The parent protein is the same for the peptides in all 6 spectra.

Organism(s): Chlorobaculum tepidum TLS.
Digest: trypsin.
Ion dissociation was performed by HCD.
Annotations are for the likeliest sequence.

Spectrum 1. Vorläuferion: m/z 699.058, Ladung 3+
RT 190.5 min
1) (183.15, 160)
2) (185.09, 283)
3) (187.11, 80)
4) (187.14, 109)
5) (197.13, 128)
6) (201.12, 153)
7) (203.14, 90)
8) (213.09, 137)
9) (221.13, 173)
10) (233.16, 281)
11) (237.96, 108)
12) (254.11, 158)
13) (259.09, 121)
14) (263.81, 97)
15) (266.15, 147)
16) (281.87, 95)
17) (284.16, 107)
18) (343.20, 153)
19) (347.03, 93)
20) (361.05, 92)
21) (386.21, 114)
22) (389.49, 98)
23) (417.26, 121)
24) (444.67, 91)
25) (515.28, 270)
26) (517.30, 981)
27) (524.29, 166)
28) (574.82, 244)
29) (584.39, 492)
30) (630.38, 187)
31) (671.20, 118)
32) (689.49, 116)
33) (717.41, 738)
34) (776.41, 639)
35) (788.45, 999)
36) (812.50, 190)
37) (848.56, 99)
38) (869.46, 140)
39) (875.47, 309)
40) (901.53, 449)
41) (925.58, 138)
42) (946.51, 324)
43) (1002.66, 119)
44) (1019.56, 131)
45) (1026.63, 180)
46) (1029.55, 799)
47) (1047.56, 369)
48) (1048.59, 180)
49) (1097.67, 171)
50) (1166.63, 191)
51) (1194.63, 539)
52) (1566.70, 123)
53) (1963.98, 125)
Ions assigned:
| m/z | ion |
|---|---|
| 517.30 | y5 |
| 630.38 | y6 |
| 717.41 | y7 |
| 788.45 | y8 |
| 901.53 | y9 |
| 417.26 | b3 |
| 776.41 | b6 |
| 875.47 | b7 |
| 946.51 | b8 |
| 1047.56 | b9 |
| 524.29 | b9(2+) |
| 1194.63 | b10 |
| 1029.55 | b9-18 |
| 515.28 | b9-18(2+) |
| 233.16 | a2 |
| 1166.63 | a10 |
| 185.09 | int. PS |
| 187.11 | int. SV |
| 201.12 | int. SL |
Assignment: LFRPFDVATFIASLPSSVK [99%]

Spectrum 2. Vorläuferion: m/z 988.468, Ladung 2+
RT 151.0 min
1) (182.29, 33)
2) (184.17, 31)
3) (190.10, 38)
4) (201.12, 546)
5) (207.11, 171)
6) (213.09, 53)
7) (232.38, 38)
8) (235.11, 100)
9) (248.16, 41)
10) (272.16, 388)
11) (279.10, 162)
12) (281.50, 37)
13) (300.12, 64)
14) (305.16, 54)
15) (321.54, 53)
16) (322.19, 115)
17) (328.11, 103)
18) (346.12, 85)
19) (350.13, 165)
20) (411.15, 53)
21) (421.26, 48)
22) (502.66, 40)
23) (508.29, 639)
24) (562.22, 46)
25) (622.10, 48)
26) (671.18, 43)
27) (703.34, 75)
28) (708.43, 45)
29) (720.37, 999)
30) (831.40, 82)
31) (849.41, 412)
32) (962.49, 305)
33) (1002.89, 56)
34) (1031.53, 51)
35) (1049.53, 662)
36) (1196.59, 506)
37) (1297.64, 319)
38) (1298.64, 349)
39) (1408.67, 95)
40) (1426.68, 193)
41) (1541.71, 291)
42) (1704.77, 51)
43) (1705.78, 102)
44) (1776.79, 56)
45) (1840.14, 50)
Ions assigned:
| m/z | ion |
|---|---|
| 322.19 | y2 |
| 421.26 | y3 |
| 508.29 | y4 |
| 720.37 | y6 |
| 849.41 | y7 |
| 962.49 | y8 |
| 1049.53 | y9 |
| 1196.59 | y10 |
| 1297.64 | y11 |
| 1426.68 | y12 |
| 1541.71 | y13 |
| 1704.77 | y14 |
| 201.12 | b2 |
| 272.16 | b3 |
| 305.16 | y2-17 |
| 703.34 | y6-17 |
| 831.40 | y7-18 |
| 1408.67 | y12-18 |
| 207.11 | int. AY-28 |
| 213.09 | int. PD |
| 235.11 | int. AY |
| 279.10 | int. YD |
| 300.12 | int. PDS |
| 328.11 | int. DET-18 |
| 346.12 | int. DET |
| 350.13 | int. AYD |
| 1298.64 | y11+i |
| 1705.78 | y14+i |
Assignment: SLAYDETFSIEPDSVFR [99%]

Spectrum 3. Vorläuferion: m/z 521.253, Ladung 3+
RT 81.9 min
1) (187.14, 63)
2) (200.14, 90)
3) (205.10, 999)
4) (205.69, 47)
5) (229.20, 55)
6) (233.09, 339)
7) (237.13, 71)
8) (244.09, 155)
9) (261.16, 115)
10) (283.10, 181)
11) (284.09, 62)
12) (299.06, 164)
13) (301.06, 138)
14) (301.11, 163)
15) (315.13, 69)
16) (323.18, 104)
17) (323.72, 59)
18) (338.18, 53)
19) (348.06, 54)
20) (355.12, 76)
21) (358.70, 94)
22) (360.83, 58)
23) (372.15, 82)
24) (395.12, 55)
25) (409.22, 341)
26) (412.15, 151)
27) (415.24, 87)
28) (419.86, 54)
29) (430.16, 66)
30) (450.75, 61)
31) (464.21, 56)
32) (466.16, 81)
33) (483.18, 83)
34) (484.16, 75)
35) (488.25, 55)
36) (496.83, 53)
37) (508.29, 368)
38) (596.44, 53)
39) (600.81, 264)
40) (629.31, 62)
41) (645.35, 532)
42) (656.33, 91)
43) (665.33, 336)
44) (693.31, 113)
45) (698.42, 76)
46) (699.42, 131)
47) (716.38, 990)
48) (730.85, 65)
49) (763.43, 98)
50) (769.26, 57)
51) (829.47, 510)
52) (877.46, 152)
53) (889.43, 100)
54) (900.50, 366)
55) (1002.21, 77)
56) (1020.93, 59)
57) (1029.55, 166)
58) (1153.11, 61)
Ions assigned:
| m/z | ion |
|---|---|
| 338.18 | y2 |
| 409.22 | y3 |
| 508.29 | y4 |
| 645.35 | y5 |
| 323.18 | y5(2+) |
| 716.38 | y6 |
| 358.70 | y6(2+) |
| 829.47 | y7 |
| 415.24 | y7(2+) |
| 900.50 | y8 |
| 450.75 | y8(2+) |
| 1029.55 | y9 |
| 600.81 | y11(2+) |
| 665.33 | y12(2+) |
| 730.85 | y13(2+) |
| 233.09 | b2 |
| 656.33 | y12-18(2+) |
| 205.10 | a2 |
| 237.13 | int. HV |
| 244.09 | int. NE |
| 283.10 | int. EGN-18 |
| 301.11 | int. EGN |
| 315.13 | int. NEA |
| 372.15 | int. GNEA |
| 430.16 | int. EGNE |
Assignment: TMEGNEALAHVAYR [99%]

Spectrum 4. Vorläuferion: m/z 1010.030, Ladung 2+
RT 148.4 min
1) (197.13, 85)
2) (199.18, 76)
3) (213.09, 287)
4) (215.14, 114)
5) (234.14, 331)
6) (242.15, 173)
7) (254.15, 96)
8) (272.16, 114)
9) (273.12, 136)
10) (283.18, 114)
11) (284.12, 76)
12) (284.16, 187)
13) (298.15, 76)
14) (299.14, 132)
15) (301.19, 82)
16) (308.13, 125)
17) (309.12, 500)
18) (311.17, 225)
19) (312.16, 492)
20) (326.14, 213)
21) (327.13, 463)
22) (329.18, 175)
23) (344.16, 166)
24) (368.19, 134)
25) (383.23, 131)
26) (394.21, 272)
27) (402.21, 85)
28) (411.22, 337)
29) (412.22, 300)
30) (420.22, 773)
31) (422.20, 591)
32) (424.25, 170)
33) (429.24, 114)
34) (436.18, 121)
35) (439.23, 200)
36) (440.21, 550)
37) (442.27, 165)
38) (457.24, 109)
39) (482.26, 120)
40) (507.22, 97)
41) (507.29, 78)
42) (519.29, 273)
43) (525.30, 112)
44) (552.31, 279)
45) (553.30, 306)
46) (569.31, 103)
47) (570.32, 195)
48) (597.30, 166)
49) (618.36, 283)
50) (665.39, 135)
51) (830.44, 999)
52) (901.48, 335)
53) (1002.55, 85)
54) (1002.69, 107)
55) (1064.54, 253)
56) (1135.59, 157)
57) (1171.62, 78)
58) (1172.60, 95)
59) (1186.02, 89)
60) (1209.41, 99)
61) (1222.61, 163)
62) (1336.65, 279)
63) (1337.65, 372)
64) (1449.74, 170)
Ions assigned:
| m/z | ion |
|---|---|
| 234.14 | y2 |
| 420.22 | y3 |
| 519.29 | y4 |
| 618.36 | y5 |
| 830.44 | y7 |
| 901.48 | y8 |
| 1064.54 | y9 |
| 1135.59 | y10 |
| 1222.61 | y11 |
| 1336.65 | y12 |
| 1449.74 | y13 |
| 344.16 | b4 |
| 457.24 | b5 |
| 570.32 | b6 |
| 402.21 | y3-18 |
| 326.14 | b4-18 |
| 327.13 | b4-17 |
| 439.23 | b5-18 |
| 440.21 | b5-17 |
| 552.31 | b6-18 |
| 553.30 | b6-17 |
| 665.39 | b7-18 |
| 1171.62 | b12-18 |
| 1172.60 | b12-17 |
| 429.24 | a5 |
| 197.13 | int. TL-18 |
| 213.09 | int. PD |
| 215.14 | int. TL |
| 254.15 | int. GTL-18 |
| 272.16 | int. GTL |
| 273.12 | int. NSA |
| 284.12 | int. APD |
| 312.16 | int. PDV |
| 329.18 | int. GGTL |
| 411.22 | int. PDVV |
| 436.18 | int. NSAY |
| 597.30 | int. PDVVW |
| 1337.65 | y12+i |
Assignment: QGGTLLINSAYAPDVVWSK [99%]

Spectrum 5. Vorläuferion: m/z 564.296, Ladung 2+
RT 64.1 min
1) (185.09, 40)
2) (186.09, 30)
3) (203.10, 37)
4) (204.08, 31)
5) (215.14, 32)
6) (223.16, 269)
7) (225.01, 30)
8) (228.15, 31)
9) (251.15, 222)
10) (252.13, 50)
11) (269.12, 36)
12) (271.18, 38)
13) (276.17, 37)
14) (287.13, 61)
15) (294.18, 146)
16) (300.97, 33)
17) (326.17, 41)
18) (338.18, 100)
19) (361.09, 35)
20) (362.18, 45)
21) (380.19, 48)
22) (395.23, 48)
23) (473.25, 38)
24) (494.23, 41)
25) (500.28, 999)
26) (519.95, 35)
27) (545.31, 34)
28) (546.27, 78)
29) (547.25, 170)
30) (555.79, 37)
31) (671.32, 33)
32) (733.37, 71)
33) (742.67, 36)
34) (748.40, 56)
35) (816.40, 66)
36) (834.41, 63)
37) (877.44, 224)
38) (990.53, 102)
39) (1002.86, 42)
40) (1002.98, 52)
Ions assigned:
| m/z | ion |
|---|---|
| 294.18 | y2 |
| 395.23 | y3 |
| 748.40 | y7 |
| 877.44 | y8 |
| 990.53 | y9 |
| 251.15 | b2 |
| 380.19 | b3 |
| 494.23 | b4 |
| 733.37 | b7 |
| 834.41 | b8 |
| 276.17 | y2-18 |
| 545.31 | y5-18 |
| 362.18 | b3-18 |
| 816.40 | b8-18 |
| 223.16 | a2 |
| 186.09 | int. NA |
Assignment: HLENAPATFK [99%]

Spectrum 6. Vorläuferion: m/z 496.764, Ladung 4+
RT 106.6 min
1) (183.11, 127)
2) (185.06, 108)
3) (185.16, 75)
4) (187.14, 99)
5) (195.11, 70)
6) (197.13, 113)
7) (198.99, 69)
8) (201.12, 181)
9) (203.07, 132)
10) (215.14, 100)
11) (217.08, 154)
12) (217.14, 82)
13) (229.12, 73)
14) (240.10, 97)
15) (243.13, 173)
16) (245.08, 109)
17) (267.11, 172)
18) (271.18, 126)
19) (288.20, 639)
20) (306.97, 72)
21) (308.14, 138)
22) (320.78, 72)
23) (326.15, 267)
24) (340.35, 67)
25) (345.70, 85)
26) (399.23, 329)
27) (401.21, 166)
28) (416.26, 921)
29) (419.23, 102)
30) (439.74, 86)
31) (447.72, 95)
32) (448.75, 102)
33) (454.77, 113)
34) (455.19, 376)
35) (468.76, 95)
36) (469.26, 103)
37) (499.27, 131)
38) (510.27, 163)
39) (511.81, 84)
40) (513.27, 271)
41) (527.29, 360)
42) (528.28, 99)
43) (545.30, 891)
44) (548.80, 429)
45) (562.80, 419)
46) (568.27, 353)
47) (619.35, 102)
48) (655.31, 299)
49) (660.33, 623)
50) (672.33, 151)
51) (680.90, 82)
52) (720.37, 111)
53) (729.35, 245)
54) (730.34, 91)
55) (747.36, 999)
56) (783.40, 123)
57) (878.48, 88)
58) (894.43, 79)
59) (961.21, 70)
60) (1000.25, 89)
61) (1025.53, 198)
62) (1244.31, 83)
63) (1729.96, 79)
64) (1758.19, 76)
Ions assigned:
| m/z | ion |
|---|---|
| 288.20 | y2 |
| 416.26 | y3 |
| 545.30 | y4 |
| 660.33 | y5 |
| 747.36 | y6 |
| 326.15 | b3 |
| 455.19 | b4 |
| 568.27 | b5 |
| 655.31 | b6 |
| 783.40 | b7 |
| 448.75 | b8(2+) |
| 1025.53 | b9 |
| 513.27 | b9(2+) |
| 562.80 | b10(2+) |
| 619.35 | b11(2+) |
| 720.37 | b13(2+) |
| 271.18 | y2-17 |
| 399.23 | y3-17 |
| 527.29 | y4-18 |
| 729.35 | y6-18 |
| 730.34 | y6-17 |
| 308.14 | b3-18 |
| 878.48 | b8-18 |
| 439.74 | b8-18(2+) |
| 183.11 | int. IS-18 |
| 185.06 | int. SD-18 |
| 201.12 | int. IS |
| 203.07 | int. SD |
| 215.14 | int. EI-28 |
| 217.08 | int. DE-28 |
| 229.12 | int. EV |
| 243.13 | int. EI |
| 245.08 | int. DE |
| 267.11 | int. HE |
Assignment: TSHEISKIEVLSDEQIR [99%]

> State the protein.
Pyruvate flavodoxin/ferrodoxin oxidoreductase (nifJ, Q8KC02).

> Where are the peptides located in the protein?
TMEGNEALAHVAYR (7-20), TSHEISKIEVLSDEQIR (176-192), LFRPFDVATFIASLPSSVK (304-322), SLAYDETFSIEPDSVFR (408-424), QGGTLLINSAYAPDVVWSK (511-529), HLENAPATFK (718-727).

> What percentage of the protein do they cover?
They cover 96 of 1185 residues (8%).